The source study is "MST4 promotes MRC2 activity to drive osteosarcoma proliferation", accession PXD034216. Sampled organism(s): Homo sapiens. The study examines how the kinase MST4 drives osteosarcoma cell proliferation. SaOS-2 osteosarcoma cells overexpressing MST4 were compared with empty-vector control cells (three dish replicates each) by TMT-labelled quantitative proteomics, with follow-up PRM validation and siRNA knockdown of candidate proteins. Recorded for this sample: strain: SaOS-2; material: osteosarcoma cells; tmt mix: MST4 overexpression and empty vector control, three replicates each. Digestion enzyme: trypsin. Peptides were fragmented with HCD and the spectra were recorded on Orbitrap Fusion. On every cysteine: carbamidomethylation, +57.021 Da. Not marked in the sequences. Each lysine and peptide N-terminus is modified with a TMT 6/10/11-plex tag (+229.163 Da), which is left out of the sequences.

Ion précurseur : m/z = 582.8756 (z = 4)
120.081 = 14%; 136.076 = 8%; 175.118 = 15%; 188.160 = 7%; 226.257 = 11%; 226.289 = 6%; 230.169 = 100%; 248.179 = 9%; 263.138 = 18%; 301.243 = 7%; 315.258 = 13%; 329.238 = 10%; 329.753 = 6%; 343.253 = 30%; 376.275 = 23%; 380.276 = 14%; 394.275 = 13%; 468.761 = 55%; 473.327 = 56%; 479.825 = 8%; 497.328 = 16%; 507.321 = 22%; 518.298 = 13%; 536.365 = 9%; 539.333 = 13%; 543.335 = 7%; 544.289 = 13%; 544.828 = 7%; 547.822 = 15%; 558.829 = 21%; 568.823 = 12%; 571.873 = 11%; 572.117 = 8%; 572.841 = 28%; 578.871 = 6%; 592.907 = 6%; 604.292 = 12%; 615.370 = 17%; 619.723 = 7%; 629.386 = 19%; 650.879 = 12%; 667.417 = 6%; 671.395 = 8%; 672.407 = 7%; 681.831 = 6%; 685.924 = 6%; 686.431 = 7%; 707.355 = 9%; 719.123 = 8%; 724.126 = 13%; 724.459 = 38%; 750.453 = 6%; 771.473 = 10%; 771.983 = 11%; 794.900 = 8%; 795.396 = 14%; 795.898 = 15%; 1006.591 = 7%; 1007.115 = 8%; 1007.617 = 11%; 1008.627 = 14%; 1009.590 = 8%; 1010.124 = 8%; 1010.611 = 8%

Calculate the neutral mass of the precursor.
2327.473 Da, from (m/z − 1.00728) × 4.

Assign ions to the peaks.
| m/z | ion |
|---|---|
| 376.275 | y1 |
| 473.327 | y2 |
| 479.825 | y4 2+ |
| 536.365 | y5 2+ |
| 592.907 | y6 2+ |
| 771.473 | y9 2+ |
| 667.417 | y11 3+ |
| 329.238 | b1 |
| 394.275 | b3 2+ |
| 507.321 | b5 2+ |
| 572.841 | b6 2+ |
| 629.386 | b7 2+ |
| 685.924 | b8 2+ |
| 301.243 | a1 |
| 230.169 | whole tag |
| 686.431 | b8 2+ 13C |

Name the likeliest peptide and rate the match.
VKTPEMIIQKPK [0.99]

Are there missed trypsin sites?
1 in total, after K2.